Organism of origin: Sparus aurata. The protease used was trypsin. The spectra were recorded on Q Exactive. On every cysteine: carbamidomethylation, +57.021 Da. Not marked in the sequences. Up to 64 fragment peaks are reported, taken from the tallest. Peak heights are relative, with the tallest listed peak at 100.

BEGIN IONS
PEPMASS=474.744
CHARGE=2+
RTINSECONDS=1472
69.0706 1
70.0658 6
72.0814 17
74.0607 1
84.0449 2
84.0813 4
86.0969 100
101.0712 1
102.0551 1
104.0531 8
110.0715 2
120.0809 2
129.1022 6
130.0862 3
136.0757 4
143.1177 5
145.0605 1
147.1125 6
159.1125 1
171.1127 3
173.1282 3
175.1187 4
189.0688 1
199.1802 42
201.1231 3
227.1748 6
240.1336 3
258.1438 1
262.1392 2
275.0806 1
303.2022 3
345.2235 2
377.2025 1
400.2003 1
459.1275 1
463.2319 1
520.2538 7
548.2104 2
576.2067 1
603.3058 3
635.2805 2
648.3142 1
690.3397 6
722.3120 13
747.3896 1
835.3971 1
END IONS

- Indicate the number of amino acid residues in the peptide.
  Length: 9 residues.

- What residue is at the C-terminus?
  K, that is, lysine.

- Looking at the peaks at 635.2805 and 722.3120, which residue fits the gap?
  A gap of 87.0315 fits serine (S), residue mass 87.0320.

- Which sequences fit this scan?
  LISDGCGVK
Match probability: 0.99

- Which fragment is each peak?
  147.1125 → y1
303.2022 → y3
463.2319 → y4
520.2538 → y5
635.2805 → y6
722.3120 → y7
835.3971 → y8
227.1748 → b2
129.1022 → y1-18
130.0862 → y1-17
199.1802 → a2
173.1282 → int(IS-28)
201.1231 → int(IS)
275.0806 → int(GCG)
72.0814 → V immonium
84.0813 → K-17 immonium
86.0969 → L/I immonium

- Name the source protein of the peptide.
  Ribosomal protein L10 (RPL10L, A0A671XXB7), residues 190 to 198.

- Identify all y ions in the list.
  y1, y3, y4, y5, y6, y7 and y8.

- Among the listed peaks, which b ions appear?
  b2.

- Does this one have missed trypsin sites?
  Missed cleavages: none.